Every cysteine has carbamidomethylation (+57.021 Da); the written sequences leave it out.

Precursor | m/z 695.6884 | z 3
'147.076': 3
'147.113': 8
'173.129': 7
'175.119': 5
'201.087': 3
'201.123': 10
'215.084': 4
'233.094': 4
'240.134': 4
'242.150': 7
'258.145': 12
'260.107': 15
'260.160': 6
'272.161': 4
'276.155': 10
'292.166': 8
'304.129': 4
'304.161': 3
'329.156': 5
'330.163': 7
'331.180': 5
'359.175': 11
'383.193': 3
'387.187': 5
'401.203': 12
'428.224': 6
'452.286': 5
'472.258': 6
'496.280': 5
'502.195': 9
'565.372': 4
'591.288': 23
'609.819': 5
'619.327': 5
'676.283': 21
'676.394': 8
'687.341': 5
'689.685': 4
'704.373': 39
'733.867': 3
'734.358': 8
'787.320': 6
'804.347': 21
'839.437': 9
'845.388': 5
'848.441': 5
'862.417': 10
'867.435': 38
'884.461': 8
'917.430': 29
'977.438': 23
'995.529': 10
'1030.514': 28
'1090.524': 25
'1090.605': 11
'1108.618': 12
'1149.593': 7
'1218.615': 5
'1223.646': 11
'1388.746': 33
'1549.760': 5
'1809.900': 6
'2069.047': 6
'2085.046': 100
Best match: RGDVYIYKLDQDTLEEK
Chance of being right: 0.99
Competing matches: none
Modified residues: none; Intensity explained: 58%; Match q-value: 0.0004; Protein match: Actin-interacting protein 1 (NEMVEDRAFT_v1g164461, A7RZB4)
Fragment ions: y1 (147.113), y2 (276.155), y5 (619.327), y6 (734.358), y7 (862.417), y8 (977.438), y9 (1090.524), y10 (1218.615), y10++ (609.819), b3 (329.156), b4 (428.224), b5 (591.288), b6 (704.373), b7 (867.435), b8 (995.529), b9 (1108.618), b10 (1223.646), b12++ (733.867), b15 (1809.900), y2-H2O (258.145), y3-H2O (387.187), y7-NH3 (845.388), b6-NH3 (687.341), b9-H2O (1090.605), b13-H2O (1549.760), a7 (839.437), p-H2O+++ (689.685), p (2085.046), int(YK) (292.166), int(DTL) (330.163)

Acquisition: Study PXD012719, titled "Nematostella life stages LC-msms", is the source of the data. In terms of species, the sample is from Nematostella vectensis. Eggs dejellied with cysteine; lysis in 8 M urea/ammonium bicarbonate, DTT/iodoacetamide, trypsin digestion, C18 StageTip desalting; nanoUHPLC 180-min gradient on 50 cm PepMap C18, Q Exactive Plus, data-dependent top-15 HCD. enzyme=trypsin. The peak lists were processed by MaxQuant, which moves fragments of known charge to their 1+ m/z.